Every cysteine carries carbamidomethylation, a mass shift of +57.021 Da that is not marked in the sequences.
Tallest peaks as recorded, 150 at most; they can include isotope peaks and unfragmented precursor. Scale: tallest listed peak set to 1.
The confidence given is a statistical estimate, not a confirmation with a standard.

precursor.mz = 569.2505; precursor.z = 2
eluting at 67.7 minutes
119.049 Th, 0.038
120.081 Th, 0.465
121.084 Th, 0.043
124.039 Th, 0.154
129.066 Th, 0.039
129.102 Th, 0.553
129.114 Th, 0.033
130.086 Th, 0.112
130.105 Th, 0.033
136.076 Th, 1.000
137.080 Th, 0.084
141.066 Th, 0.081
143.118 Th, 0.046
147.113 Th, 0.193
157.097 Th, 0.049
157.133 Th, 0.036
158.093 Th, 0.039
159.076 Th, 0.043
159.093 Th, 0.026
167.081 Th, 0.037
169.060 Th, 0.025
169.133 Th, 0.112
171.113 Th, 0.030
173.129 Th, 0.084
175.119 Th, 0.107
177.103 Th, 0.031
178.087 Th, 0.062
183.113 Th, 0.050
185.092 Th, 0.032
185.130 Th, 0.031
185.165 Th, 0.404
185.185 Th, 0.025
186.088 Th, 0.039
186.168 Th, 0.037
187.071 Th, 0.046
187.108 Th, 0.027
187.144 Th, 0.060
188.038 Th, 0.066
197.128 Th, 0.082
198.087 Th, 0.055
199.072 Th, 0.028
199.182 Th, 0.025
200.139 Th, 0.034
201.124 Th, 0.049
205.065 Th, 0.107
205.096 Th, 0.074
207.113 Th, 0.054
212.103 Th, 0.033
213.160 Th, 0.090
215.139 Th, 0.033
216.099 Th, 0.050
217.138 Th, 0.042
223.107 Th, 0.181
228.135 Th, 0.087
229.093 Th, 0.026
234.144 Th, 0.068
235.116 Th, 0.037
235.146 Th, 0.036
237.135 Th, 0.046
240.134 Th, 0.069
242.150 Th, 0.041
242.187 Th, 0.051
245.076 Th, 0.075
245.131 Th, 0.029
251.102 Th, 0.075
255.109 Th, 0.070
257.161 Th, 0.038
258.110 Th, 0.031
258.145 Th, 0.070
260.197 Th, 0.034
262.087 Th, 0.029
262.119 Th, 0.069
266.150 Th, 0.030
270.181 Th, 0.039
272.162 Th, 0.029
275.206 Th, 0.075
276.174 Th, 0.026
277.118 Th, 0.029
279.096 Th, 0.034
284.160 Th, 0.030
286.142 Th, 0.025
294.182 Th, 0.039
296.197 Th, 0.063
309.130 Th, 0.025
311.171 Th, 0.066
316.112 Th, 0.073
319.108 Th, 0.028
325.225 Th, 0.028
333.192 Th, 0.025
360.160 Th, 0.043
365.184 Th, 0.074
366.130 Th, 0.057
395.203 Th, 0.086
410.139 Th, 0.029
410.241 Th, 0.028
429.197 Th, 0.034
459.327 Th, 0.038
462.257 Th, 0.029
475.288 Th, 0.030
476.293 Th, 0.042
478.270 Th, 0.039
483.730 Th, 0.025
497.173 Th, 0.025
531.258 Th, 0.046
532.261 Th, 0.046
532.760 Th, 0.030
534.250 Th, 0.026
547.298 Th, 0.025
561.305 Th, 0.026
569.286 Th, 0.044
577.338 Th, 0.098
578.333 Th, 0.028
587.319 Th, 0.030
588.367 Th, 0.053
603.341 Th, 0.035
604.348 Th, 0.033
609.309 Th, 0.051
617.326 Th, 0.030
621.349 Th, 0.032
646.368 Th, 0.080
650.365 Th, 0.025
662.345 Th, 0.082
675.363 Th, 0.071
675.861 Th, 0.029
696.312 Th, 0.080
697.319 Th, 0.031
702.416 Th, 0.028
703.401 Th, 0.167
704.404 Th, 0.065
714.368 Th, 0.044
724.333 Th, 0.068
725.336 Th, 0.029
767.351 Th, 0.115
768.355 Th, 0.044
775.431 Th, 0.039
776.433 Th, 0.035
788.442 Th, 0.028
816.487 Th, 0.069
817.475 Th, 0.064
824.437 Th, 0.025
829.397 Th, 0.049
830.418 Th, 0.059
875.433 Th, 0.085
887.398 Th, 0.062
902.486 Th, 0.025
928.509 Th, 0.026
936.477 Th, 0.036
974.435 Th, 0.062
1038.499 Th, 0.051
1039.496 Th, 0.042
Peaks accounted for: y1 147.11; y2 234.14; y3 365.18; y4 478.27; y5 609.31; y6 724.33; y7 887.40; y8 974.44; b2 251.10; y1-H2O 129.10; y1-NH3 130.09; a2 223.11; internal DML 360.16; internal SYD 366.13; internal YDM 410.14; imm. Y 136.08; y1-H2O M+1 130.11; imm. Y M+1 137.08; y6 M+1 725.34
Best hit: YSYDMLMSK
Conf.: high, 99%
Also possible: none in contention
PTMs: none
Elemental formula: C50H76N10O16S2
Error: -1.6 ppm
Matched intensity: 28%
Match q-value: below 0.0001
Source protein: ABC superfamily transporter subunit (Periplasmic-binding component) (yejA, Q1LLF1)
Neutral mass: 1136.486 Da
Residues the ladder does not order: none
Apparently also in the isolation window: LVGM(+15.99)NPVVVHGGGPQIDEALKK (4+), giving b2 213.16; b3 270.18; y2 275.21; y4 459.33; b5 531.26; y5 588.37; y6 703.40

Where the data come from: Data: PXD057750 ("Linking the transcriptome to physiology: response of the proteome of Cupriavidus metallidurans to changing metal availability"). Source organism: Cupriavidus metallidurans CH34. Sample conditions: medium: Tris-buffered mineral salt medium with sodium gluconate. The peptides come from proteins digested with trypsin. Spectra were acquired by HCD fragmentation; the instrument was Orbitrap Exploris 480.